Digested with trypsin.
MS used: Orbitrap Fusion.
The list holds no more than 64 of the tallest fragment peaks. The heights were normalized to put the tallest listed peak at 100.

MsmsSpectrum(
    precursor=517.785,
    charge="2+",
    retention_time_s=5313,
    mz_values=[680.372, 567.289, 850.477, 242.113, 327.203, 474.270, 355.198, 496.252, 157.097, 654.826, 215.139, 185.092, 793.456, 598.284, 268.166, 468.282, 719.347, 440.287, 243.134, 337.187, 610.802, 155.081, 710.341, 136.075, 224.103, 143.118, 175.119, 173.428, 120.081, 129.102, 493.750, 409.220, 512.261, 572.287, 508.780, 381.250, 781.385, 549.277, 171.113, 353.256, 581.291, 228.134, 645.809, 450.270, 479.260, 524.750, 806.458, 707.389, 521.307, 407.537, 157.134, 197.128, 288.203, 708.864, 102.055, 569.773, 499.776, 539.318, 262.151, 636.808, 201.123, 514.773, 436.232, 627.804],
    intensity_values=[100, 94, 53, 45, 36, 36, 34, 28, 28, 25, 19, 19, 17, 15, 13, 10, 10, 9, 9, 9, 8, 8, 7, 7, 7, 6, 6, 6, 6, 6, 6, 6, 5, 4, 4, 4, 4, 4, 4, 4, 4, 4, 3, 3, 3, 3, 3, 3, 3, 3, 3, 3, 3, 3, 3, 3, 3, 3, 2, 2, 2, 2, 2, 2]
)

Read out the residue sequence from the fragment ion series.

Taking the precursor at m/z 517.785 with its charge of 2+, we get a neutral mass of 1033.555 Da.

y ladder, starting at 19.018 for water plus a proton, read from the C-terminus:
y1 175.119: +156.101 = R
y2 262.151: +87.032 = S
y3 409.220: +147.069 = F
y4 496.252: +87.032 = S
y5 567.289: +71.037 = A
y6 680.372: +113.083 = L/I
y7 793.456: +113.084 = L/I
y8 850.477: +57.021 = G
Last y ion to whole peptide (MH+): 184.09 = a mass that would fit P + S

b fragments, read from the N-terminus, starting with one proton (1.007):
b2 185.092: +184.085 = a mass that would fit P + S
b3 242.113: +57.021 = G
b4 355.198: +113.085 = L/I
b5 468.282: +113.084 = L/I
b6 539.318: +71.036 = A

That gives [184.085 Da]GLLASFSR; these steps do not settle the rest. Each L may be isoleucine.

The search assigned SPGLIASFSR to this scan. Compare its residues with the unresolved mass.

- SP: calculated 184.085, observed 184.085
Peptide mass: 1033.556 Da (calculated).

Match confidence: confident
Ions assigned: 120.081 = imm(F), 143.118 = GL-CO internal, 155.081 = PG internal, 157.097 = a2, 171.113 = GL internal, 175.119 = y1, 185.092 = b2, 224.103 = b3-H2O, 242.113 = b3, 262.151 = y2, 268.166 = PGL internal, 327.203 = a4, 337.187 = b4-H2O, 355.198 = b4, 381.250 = PGLI internal, 409.220 = y3, 440.287 = a5, 450.270 = b5-H2O, 468.282 = b5, 474.270 = y9^2, 496.252 = y4, 508.780 = prec-H2O^2, 521.307 = b6-H2O, 539.318 = b6, 549.277 = y5-H2O, 567.289 = y5, 680.372 = y6, 793.456 = y7, 850.477 = y8